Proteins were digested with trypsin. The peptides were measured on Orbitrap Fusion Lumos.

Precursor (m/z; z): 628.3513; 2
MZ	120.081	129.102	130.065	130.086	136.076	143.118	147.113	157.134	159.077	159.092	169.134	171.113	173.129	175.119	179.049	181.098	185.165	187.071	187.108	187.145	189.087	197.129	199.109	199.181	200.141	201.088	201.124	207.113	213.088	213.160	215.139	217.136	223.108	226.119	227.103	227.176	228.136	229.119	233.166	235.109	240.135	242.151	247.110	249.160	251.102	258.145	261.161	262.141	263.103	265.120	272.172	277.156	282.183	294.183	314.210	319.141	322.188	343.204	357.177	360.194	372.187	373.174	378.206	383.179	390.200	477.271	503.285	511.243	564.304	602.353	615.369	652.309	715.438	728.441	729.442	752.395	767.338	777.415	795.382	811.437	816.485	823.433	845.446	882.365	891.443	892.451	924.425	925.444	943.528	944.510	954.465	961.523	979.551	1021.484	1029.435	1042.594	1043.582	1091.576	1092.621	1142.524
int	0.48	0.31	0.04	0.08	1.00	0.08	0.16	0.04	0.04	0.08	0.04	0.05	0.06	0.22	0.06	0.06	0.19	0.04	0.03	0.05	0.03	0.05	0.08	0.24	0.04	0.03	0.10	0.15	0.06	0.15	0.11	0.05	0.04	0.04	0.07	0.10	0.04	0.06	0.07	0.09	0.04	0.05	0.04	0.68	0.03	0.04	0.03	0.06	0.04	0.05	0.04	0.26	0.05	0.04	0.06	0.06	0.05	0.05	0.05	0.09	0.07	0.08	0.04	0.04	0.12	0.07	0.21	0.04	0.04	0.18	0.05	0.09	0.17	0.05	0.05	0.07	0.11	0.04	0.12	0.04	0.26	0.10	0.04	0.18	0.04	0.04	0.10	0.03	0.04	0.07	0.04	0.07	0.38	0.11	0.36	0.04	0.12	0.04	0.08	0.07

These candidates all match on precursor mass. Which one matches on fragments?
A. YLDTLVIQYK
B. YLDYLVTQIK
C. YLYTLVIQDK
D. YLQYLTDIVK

YLYTLVIQDK, option C. b and y ions with a match: 4 for A, 4 for B, 9 for C and 4 for D.

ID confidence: high, 99%
Fragment assignments: 129.10 y1-H2O, 130.09 y1-NH3, 136.08 Imm-Y, 147.11 y1, 249.16 a2, 262.14 y2, 277.16 b2, 314.21 internal-TLV, 357.18 internal-IQD, 360.19 internal-LYT-H2O, 372.19 y3-H2O, 373.17 y3-NH3, 378.21 internal-LYT, 390.20 y3, 477.27 internal-YTLV, 503.29 y4, 602.35 y5, 715.44 y6, 816.49 y7, 979.55 y8, 1091.58 b9-H2O